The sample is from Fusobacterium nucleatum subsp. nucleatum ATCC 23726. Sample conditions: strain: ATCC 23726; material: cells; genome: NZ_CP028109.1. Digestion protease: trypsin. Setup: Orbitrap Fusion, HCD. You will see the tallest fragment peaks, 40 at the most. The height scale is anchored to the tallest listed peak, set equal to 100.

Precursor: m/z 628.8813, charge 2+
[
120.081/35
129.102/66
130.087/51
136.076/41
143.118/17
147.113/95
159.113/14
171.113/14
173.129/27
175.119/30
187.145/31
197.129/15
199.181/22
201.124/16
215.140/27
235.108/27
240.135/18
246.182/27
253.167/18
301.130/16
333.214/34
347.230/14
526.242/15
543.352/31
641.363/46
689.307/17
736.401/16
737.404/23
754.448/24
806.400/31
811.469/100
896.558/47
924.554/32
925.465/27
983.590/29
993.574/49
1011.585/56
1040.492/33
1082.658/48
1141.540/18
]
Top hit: IRLEEIGISVK
Chance of being right: 99%
Modified residues: none; Theoretical neutral mass: 1255.7500 Da; Error: -1.5 ppm; Cleavages seen: 6 of 10; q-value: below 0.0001; Species: Fusobacterium nucleatum
Assigned peaks: 129.10 = y1-H2O; 130.09 = y1-NH3; 143.12 = int(IG-CO); 147.11 = y1; 171.11 = int(IG); 173.13 = int(IS-CO); 201.12 = int(IS); 246.18 = y2; 253.17 = b2-NH3; 333.21 = y3; 641.36 = b5; 754.45 = b6; 811.47 = b7; 896.56 = a8; 924.55 = b8; 983.59 = a9; 993.57 = b9-H2O; 1011.59 = b9